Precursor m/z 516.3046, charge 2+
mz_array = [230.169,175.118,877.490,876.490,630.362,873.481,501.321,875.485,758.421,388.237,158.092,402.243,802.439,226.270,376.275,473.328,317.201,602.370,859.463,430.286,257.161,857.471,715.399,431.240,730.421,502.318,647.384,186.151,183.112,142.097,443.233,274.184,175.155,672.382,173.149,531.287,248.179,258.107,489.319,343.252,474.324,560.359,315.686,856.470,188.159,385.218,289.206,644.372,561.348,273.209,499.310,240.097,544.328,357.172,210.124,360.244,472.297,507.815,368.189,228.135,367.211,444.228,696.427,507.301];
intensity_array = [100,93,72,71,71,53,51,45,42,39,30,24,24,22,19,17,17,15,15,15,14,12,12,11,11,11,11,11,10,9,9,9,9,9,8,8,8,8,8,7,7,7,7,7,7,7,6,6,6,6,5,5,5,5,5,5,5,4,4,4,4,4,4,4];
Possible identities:
  (+229.16)-SAIEQVR | 98%
Modified residues: a TMT 6/10/11-plex tag on the N-terminus
Chemical formula: C41[13C]4H79N12[15N]O14
Theoretical neutral mass: 1030.5974 Da
Intensity explained: 50%
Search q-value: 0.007
Protein match: General transcription factor 3C polypeptide 1 (GTF3C1, Q12789)
Protein positions: 705-711
Protein's organism: Homo sapiens
Order not shown by the fragments: none
Assigned peaks:
175.118  y1 +R
274.184  y2 +V
402.243  y3 +Q
531.287  y4 +E
644.372  y5 +I
715.399  y6 +A
317.201  b1 +(+229.16)-S
388.237  b2 +A
501.321  b3 +I
630.362  b4 +E
758.421  b5 +Q
158.092  y1-NH3
257.161  y2-NH3
385.218  y3-NH3
289.206  a1
360.244  a2
473.328  a3
602.370  a4
730.421  a5
507.301  prec-H2O++
357.172  internal EQV
230.169  whole tag

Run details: Species sampled: Homo sapiens. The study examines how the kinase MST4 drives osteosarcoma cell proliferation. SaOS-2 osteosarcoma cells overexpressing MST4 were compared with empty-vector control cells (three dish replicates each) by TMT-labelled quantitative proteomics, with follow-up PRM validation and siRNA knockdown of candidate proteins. Conditions of this sample: strain: SaOS-2; material: osteosarcoma cells; tmt mix: MST4 overexpression and empty vector control, three replicates each. The enzyme used for digestion was trypsin. The mass spectrometer used was Orbitrap Fusion, with HCD as the fragmentation method.